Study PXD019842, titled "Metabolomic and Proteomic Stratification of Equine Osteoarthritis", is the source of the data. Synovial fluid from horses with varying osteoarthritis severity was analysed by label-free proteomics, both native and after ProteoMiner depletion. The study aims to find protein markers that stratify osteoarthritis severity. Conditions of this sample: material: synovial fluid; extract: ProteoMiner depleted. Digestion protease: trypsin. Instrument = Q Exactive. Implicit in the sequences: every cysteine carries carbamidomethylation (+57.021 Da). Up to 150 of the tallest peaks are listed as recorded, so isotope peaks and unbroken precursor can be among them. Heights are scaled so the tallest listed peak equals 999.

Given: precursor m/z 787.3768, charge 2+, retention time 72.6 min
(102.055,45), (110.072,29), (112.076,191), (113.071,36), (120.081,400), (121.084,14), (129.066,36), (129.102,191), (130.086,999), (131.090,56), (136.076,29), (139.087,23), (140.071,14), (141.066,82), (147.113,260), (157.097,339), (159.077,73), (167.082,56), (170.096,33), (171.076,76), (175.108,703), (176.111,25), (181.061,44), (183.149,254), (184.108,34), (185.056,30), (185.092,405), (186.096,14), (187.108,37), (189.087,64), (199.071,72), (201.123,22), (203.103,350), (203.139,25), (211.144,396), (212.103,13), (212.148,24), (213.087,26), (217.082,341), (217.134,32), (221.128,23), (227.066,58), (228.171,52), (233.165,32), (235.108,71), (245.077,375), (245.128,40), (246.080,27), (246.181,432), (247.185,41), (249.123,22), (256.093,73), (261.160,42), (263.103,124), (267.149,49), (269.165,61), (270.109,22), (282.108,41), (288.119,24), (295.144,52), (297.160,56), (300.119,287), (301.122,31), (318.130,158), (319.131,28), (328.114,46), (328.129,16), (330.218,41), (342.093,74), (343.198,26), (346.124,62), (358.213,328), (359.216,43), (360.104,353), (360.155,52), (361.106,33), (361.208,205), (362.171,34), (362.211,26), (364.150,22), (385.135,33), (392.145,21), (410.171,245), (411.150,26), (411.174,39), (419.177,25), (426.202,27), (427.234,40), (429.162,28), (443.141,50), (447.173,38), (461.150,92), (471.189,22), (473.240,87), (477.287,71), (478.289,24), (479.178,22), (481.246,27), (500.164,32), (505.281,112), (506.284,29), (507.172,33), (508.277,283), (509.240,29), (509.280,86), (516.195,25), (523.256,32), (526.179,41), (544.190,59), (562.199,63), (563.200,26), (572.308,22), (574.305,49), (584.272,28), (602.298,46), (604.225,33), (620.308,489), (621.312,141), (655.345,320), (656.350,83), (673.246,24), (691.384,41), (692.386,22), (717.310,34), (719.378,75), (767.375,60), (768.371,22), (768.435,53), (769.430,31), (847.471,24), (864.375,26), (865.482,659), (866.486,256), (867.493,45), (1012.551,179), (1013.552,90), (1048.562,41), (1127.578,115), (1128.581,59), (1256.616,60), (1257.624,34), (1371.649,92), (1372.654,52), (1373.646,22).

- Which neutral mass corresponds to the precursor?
  The calculation (m/z − 1.00728) × 2 returns 1572.739 Da.

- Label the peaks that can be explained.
  102.055 immonium E, 120.081 immonium F, 121.084 immonium F iso1, 129.102 y1-H2O, 130.086 y1-NH3, 131.090 y1-NH3 iso1, 147.113 y1, 175.108 a2, 176.111 a2 iso1, 183.149 internal-PL-CO, 185.092 b2-H2O, 186.096 b2-H2O iso1, 189.087 internal-TD-CO, 199.071 internal-TD-H2O, 203.103 b2, 211.144 internal-PL, 212.148 internal-PL iso1, 217.082 internal-TD, 217.134 internal-FP-CO, 227.066 internal-DE-H2O, 228.171 y2-H2O, 233.165 internal-LF-CO, 235.108 internal-DF-CO, 245.077 internal-DE, 245.128 internal-FP, 246.080 internal-DE iso1, 246.181 y2, 247.185 y2 iso1, 261.160 internal-LF, 263.103 internal-DF, 267.149 internal-FF-CO, 295.144 internal-FF, 300.119 b3-H2O, 301.122 b3-H2O iso1, 318.130 b3, 319.131 b3 iso1, 328.114 internal-TDE-H2O, 342.093 internal-DED-H2O, 343.198 y3-H2O, 346.124 internal-TDE, 358.213 internal-FPL, 359.216 internal-FPL iso1, 360.104 internal-DED, 360.155 internal-DFP, 361.106 internal-DED iso1, 361.208 y3, 362.171 internal-FDV, 362.211 y3 iso1, 392.145 internal-EDF, 410.171 internal-FFD, 411.174 internal-FFD iso1, 419.177 a4, 429.162 b4-H2O, 447.173 b4, 461.150 internal-TDED, 473.240 internal-DFPL, 505.281 internal-FPLF, 506.284 internal-FPLF iso1, 507.172 internal-DEDF, 508.277 y4, 509.240 internal-FFDV, 509.280 y4 iso1, 523.256 internal-LFFD, 544.190 b5-H2O, 562.199 b5, 563.200 b5 iso1, 620.308 internal-PLFFD, 621.312 internal-PLFFD iso1, 655.345 y5, 656.350 y5 iso1, 719.378 internal-PLFFDV, 768.435 y6, 847.471 y7-H2O, 865.482 y7, 866.486 y7 iso1, 867.493 y7 iso2, 1012.551 y8, 1013.552 y8 iso1, 1127.578 y9, 1128.581 y9 iso1, 1256.616 y10, 1257.624 y10 iso1, 1371.649 y11, 1372.654 y11 iso1, 1373.646 y11 iso2

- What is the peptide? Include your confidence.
  TTDEDFPLFFDVK, probability 0.99

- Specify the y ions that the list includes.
  y1, y2, y3, y4, y5, y6, y7, y8, y9, y10 and y11.

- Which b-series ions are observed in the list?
  b2, b3, b4 and b5.

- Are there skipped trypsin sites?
  None present.